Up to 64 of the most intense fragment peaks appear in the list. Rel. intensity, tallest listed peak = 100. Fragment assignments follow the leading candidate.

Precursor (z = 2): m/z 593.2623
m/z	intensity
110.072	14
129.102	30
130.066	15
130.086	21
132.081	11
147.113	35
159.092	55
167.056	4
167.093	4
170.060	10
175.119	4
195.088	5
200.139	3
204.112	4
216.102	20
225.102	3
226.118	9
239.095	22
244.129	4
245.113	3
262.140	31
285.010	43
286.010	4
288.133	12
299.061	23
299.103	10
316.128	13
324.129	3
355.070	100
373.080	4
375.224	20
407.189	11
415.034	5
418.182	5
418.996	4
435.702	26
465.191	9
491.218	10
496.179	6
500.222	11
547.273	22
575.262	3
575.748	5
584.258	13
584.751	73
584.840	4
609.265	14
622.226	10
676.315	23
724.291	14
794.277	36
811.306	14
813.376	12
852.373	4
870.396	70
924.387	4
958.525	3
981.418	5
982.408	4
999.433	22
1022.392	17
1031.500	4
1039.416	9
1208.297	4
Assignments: 110.072 imm(H), 129.102 y1-18, 130.086 y1-17, 147.113 y1, 159.092 imm(W), 167.093 int GH-28, 195.088 int GH, 244.129 y2-18, 245.113 y2-17, 262.140 y2, 288.133 a2, 299.103 b2-17, 316.128 b2, 324.129 int Q(+0.98)GH, 375.224 y3, 407.189 y7^2, 435.702 y8^2, 491.218 y9-18^2, 500.222 y9^2, 547.273 y5, 584.258 precursor-18^2, 584.751 precursor-17^2, 622.226 b5-17, 676.315 y6, 794.277 b7-17, 811.306 b7, 813.376 y7, 870.396 y8, 924.387 b8, 981.418 y9-18, 982.408 y9-17, 999.433 y9, 1022.392 b9-17, 1039.416 b9
First choice: WQ(+0.98)GHEGDIDK
How sure: 0.99
Molecular formula: C51H72N14O19
Calculated mass: 1184.5098 Da
Mass error: +0.2 ppm
Backbone bonds with an ion: 8 of 9
Protein's organism: Homo sapiens
Precursor neutral mass: 1184.510 Da
Residues whose order the peaks leave open: G6-D7

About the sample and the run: The sample derives from Homo sapiens. Protein cleavage by trypsin. Dissociation method: HCD.